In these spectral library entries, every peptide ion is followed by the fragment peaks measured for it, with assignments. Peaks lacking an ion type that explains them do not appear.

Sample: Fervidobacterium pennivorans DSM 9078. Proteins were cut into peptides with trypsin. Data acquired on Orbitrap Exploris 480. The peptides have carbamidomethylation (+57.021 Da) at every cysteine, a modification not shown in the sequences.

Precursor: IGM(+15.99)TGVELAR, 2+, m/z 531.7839
143.118	105 = a2
158.093	100 = y1-17
171.113	467 = b2
175.119	528 = y1
246.157	139 = y2
254.150	91 = b3-64
318.149	121 = b3
359.240	164 = y3
364.210	108 = y7-18^2
437.725	168 = y8-18^2
466.235	116 = y9-18^2
488.283	411 = y4
587.348	183 = y5
644.372	849 = y6
727.411	222 = y7-18
745.421	1000 = y7
828.461	134 = y8-64
885.480	727 = y9-64
892.460	103 = y8
949.476	537 = y9
Match confidence: 99%